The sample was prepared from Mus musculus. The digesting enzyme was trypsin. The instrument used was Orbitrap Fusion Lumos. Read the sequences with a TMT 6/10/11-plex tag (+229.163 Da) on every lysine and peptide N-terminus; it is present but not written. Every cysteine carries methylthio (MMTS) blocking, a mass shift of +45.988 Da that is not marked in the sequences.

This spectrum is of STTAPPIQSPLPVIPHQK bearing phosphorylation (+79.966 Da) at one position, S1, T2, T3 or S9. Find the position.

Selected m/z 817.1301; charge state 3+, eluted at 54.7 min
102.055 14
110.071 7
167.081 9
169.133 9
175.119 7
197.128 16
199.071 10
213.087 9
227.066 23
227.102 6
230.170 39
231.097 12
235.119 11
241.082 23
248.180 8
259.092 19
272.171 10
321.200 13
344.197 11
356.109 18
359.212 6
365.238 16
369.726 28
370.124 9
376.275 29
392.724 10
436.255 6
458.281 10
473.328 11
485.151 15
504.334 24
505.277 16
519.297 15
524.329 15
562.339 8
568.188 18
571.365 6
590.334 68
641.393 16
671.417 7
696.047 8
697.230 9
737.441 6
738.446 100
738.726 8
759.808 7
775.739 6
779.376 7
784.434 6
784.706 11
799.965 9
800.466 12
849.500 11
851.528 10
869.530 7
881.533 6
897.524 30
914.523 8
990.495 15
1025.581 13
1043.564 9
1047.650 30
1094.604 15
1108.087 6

What is seen for b3 at 519.297, b4 at 590.334 and b7 at 897.524 fits S9 and does not fit T3. Placement on S9 fits b3 at 519.297, b4 at 590.334 and b7 at 897.524; placement on T2 does not. A modification at S9 accounts for b3 at 519.297, b4 at 590.334 and b7 at 897.524, whereas one at S1 does not. The location is S9: STTAPPIQS(+79.97)PLPVIPHQK.

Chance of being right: 0.99
Explained peaks: [(110.071, "Imm-H"), (169.133, "int PV-CO"), (197.128, "int PV"), (230.170, "intact tag"), (235.119, "int PH"), (321.200, "y3^2"), (369.726, "y4^2"), (376.275, "y1"), (436.255, "int PPIQ"), (504.334, "y2"), (519.297, "b3"), (524.329, "y7^2"), (562.339, "a4"), (590.334, "b4"), (641.393, "y3"), (738.446, "y4"), (784.434, "b6"), (851.528, "y5"), (869.530, "a7"), (881.533, "y14-H3PO4^2"), (897.524, "b7"), (1025.581, "b8"), (1047.650, "y7"), (1094.604, "b9-H3PO4")]